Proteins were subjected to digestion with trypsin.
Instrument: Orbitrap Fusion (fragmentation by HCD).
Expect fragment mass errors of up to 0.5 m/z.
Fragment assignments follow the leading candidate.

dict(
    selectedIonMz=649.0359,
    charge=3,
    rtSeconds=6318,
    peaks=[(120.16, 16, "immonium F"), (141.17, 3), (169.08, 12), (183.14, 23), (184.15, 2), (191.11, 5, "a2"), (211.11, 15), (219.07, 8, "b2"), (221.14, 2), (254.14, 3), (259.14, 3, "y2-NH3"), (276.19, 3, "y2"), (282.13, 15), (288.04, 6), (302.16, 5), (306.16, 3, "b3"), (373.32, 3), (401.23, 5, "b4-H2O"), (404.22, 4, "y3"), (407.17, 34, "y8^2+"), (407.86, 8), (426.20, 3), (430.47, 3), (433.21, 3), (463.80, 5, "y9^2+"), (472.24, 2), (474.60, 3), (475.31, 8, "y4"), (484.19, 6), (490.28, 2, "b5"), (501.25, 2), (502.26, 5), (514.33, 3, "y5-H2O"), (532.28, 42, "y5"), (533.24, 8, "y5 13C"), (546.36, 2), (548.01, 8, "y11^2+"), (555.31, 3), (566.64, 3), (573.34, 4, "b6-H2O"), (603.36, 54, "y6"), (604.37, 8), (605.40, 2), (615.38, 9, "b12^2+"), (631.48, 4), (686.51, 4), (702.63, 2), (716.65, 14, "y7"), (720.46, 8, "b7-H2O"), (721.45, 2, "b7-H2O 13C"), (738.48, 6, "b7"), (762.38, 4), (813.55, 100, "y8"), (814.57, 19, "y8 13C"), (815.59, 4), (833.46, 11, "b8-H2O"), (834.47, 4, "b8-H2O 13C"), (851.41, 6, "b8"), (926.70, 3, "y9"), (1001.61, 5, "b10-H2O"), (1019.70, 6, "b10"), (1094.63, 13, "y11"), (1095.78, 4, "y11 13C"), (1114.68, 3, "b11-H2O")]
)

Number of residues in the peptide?
The peptide has 19 residues.

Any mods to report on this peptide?
Nope.

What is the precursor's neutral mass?
That works out to 1944.086 Da: (m/z − 1.00728) × 3.

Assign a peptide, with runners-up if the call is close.
FASLATFLPALPLAGAQTR (confidence 99%)

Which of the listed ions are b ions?
b2, b3, b5, b7, b8, b10 and b12.

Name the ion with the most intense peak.
The peak at m/z 813.55 is the ion y8, which here means the last 8 residues (PLAGAQTR), charge 1+.